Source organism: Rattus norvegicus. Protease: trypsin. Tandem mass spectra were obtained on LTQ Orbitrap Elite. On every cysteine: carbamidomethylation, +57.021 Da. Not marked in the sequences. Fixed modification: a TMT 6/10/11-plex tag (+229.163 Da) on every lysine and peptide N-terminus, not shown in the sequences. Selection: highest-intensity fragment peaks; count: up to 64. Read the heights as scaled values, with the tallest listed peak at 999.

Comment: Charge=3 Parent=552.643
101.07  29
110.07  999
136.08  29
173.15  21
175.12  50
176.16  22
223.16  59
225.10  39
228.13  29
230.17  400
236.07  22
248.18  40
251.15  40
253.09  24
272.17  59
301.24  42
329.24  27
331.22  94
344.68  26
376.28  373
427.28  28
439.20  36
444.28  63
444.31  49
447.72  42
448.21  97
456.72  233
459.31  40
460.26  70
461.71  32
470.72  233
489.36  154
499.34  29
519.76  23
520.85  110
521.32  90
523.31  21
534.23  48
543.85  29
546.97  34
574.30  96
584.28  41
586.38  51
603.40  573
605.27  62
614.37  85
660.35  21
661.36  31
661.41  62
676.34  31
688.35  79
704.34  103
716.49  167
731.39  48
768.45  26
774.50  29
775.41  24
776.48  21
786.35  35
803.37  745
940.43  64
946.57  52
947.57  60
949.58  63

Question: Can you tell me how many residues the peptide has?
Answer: 10 residues.

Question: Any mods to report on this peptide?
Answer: Nope.

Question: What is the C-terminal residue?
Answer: Lysine, written K.

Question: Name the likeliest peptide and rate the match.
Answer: TENNDHINLK, probability 0.99

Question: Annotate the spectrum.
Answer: 376.28: y(1); 489.36: y(2); 603.40: y(3); 716.49: y(4); 427.28: y(5)^2; 331.22: b(1); 460.26: b(2); 574.30: b(3); 688.35: b(4); 803.37: b(5); 940.43: b(6); 470.72: b(6)^2; 584.28: b(8)^2; 586.38: y(3)-NH3; 786.35: b(5)-NH3; 461.71: b(6)-H2O^2; 660.35: a(4); 546.97: precursor-NH3^3; 223.16: int. HI-CO; 225.10: int. DH-CO; 228.13: int. IN; 251.15: int. HI; 253.09: int. DH; 110.07: H immonium; 230.17: tag ion

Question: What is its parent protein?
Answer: Small ubiquitin-related modifier 2 (Sumo2, P61959), residues 12 to 21 (shared; other genes: 3).

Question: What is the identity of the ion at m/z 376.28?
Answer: The signal at m/z 376.28 corresponds to y(1), namely the last residue (K), charge 1+.